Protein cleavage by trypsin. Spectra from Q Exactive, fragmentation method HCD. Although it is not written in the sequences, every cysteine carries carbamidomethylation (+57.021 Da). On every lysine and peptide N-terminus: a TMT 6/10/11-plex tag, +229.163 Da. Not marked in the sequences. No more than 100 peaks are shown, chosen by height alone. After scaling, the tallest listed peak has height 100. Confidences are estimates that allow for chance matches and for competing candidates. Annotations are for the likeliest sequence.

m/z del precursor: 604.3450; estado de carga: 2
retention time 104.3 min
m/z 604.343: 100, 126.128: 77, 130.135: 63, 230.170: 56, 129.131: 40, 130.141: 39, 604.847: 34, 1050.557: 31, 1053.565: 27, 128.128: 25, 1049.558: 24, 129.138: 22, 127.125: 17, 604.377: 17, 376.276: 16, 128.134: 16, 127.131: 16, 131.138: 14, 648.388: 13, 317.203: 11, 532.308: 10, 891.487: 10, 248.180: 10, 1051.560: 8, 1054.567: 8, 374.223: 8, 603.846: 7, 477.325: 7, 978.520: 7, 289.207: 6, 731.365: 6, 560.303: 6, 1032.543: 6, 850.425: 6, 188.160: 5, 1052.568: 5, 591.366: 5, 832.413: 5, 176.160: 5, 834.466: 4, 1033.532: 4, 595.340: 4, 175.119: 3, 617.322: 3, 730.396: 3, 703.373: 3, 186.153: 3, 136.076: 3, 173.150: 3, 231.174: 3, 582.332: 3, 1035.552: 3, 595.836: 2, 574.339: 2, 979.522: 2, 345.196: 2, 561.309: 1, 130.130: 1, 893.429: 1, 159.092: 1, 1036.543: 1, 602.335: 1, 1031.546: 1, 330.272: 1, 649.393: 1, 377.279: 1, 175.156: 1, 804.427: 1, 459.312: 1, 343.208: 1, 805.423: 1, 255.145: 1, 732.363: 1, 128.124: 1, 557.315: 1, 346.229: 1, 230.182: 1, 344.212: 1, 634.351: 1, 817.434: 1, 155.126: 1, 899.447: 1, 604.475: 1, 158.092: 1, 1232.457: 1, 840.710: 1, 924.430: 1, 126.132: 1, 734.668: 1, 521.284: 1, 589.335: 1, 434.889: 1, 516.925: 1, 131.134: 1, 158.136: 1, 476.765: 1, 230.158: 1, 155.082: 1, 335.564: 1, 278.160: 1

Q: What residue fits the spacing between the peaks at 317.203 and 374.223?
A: The interval measures 57.020 and matches glycine (G), residue mass 57.021.

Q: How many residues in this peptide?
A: The peptide has 7 residues.

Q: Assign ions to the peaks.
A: 126.128 reporter, 126.132 reporter, 127.125 reporter, 127.131 reporter, 128.124 reporter, 128.128 reporter, 128.134 reporter, 129.131 reporter, 129.138 reporter, 130.130 reporter, 130.135 reporter, 130.141 reporter, 131.134 reporter, 131.138 reporter, 159.092 W immonium, 230.170 cleaved tag, 231.174 cleaved tag 13C, 289.207 a1, 317.203 b1, 346.229 a2, 374.223 b2, 376.276 y1, 377.279 y1 13C, 459.312 y2-H2O, 477.325 y2, 532.308 a3, 560.303 b3, 561.309 b3 13C, 574.339 y3-NH3, 591.366 y3, 595.340 precursor-H2O²⁺, 604.343 precursor²⁺, 604.847 precursor²⁺ 13C, 617.322 b4, 648.388 y4, 649.393 y4 13C, 703.373 a5, 731.365 b5, 732.363 b5 13C, 817.434 y5-NH3, 832.413 b6, 834.466 y5, 891.487 y6

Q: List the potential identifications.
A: SGWGNTK, 99%

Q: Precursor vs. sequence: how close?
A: By calculation the m/z is 604.3454, which means an error of -0.7 ppm.

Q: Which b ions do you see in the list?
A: b1, b2, b3, b4, b5 and b6.